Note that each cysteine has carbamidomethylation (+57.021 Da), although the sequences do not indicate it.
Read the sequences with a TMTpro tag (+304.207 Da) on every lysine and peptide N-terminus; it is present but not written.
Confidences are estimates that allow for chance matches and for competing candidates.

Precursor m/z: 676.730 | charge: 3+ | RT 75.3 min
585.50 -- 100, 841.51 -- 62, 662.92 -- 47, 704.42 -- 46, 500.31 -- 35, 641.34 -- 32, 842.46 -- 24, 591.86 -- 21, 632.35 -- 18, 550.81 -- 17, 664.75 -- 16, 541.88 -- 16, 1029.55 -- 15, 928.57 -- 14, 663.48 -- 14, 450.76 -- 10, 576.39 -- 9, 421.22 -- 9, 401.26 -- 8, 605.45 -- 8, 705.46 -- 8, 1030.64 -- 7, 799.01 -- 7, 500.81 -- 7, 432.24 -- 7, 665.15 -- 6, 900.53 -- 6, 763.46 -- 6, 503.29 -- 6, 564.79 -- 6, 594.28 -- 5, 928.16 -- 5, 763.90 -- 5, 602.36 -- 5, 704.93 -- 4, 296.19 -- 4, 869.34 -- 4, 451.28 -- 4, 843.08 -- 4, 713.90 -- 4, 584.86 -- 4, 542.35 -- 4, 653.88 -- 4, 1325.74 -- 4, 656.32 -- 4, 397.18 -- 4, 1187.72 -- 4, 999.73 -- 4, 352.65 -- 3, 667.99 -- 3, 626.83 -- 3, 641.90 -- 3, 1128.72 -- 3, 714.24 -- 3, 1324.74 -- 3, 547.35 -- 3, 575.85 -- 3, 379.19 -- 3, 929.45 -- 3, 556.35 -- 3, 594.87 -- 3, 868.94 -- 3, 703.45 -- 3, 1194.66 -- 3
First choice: AASAVPVVTSPAAVASAVR, 0.99
Formula: C83[13C]7H155N23[15N]2O27
Intensity explained: 65%
Bonds covered: 10 of 18
Organism: Streptomyces formicae
Order taken from the database: A1-A4, P11-A13, S16-R19
Ion assignments: b6++ (401.26), y9++ (421.22), y4 (432.24), b7++ (450.76), b8++ (500.31), y5 (503.29), b9-H2O++ (541.88), b9++ (550.81), y12++ (564.79), b10-H2O++ (585.50), y6 (602.36), b4 (605.45), y14++ (662.92), b5 (704.42), b13-H2O++ (704.93), b13++ (713.90), b14++ (763.46), b15++ (799.01), y9 (841.51), b7 (900.53), y10 (928.57), y10 isotope (929.45), b8 (999.73), y11 (1029.55), y11 isotope (1030.64), y12 (1128.72), b10 (1187.72), y14 (1324.74)

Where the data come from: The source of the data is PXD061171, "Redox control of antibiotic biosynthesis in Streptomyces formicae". Species of origin: Streptomyces formicae. The sample: material: whole-cell biomass; medium: SFM agar; time: 5 days growth. Protease: trypsin. MS instrument: Orbitrap Eclipse | fragmentation: CID. MS2 resolution: low (0.5 m/z tolerance).